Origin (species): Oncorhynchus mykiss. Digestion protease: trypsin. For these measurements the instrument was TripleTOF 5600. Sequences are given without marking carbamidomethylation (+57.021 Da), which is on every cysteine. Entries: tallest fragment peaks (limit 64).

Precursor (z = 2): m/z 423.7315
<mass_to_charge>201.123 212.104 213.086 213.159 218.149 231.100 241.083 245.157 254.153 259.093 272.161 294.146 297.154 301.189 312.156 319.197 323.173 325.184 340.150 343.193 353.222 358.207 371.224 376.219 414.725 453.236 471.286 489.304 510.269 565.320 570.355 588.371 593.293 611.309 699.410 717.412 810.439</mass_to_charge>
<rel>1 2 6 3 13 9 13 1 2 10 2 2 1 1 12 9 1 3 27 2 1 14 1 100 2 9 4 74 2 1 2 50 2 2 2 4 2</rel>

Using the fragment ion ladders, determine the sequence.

The precursor at m/z 423.7315 with charge 2+ has a neutral mass of 845.448 Da.

y-ion ladder, read starting at the C-terminus, from H2O plus a proton (19.018):
y2 218.149: +199.131 = tentatively A + K, order unknown
y3 319.197: +101.048 = T
y4 376.219: +57.022 = G
y5 489.304: +113.085 = L/I
y6 588.371: +99.067 = V
y7 717.412: +129.041 = E
Subtract the last y ion from the whole peptide (MH+): 129.04 = E

What the steps support is EEVLGT[199.131 Da]; they leave the rest open. Leu and Ile weigh the same, so both are written L.

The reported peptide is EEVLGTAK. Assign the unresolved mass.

AK weighs 199.132, for the gap of 199.131.
Total: 845.449 Da calculated, 845.448 Da from the precursor.

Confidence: very high, 99%
What each peak is:
mz,ion
201.123,y2-NH3+
213.159,int(VL)
218.149,y2+
231.100,a2+
241.083,b2-H2O+
245.157,y5++
259.093,b2+
272.161,int(LGT)
301.189,y3-H2O+
319.197,y3+
340.150,b3-H2O+
358.207,y4-H2O+
376.219,y4+
414.725,precursor-H2O++
453.236,b4-H2O+
471.286,y5-H2O+
489.304,y5+
570.355,y6-H2O+
588.371,y6+
611.309,b6-H2O+
699.410,y7-H2O+
717.412,y7+